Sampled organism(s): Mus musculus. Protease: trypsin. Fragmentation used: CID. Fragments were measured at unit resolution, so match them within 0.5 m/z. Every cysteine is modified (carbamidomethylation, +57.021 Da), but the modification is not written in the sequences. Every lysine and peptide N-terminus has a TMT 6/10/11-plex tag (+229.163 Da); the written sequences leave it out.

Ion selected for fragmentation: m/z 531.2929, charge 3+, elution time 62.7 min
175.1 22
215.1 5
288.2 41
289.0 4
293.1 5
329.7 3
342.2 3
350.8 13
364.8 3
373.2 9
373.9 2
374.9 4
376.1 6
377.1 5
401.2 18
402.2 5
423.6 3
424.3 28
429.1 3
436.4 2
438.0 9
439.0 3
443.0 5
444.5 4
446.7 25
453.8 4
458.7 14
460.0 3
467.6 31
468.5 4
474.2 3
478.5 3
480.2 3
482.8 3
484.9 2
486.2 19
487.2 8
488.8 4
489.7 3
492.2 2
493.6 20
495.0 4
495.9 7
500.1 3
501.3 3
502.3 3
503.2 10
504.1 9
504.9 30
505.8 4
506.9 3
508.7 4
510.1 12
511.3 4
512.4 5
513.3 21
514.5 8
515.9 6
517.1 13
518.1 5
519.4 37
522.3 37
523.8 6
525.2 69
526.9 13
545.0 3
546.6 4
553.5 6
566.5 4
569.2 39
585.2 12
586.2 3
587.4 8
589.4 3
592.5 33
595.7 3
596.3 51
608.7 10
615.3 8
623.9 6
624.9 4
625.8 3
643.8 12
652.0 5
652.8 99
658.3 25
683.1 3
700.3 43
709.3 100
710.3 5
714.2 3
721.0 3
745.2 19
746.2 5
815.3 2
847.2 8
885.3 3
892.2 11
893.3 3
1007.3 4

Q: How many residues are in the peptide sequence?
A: Peptide length = 12 residues.

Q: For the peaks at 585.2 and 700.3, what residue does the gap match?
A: gap=115.1; residue=aspartate (D); residue mass=115.0

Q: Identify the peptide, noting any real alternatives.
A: GAQVDFSQELIR (99%)

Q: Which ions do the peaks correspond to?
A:
y1: 175.1
y2: 288.2
y3: 401.2
y5: 658.3
y6^2: 373.2
y7^2: 446.7
b3: 486.2
b4: 585.2
b5: 700.3
b5^2: 350.8
b6^2: 424.3
b7^2: 467.6
b9^2: 596.3
b10^2: 652.8
b11^2: 709.3
y4-17: 513.3
y10-18^2: 608.7
b7-18^2: 458.7
b10-18^2: 643.8
precursor-18^3: 525.2
y3 13C: 402.2
b3 13C: 487.2
b4 13C: 586.2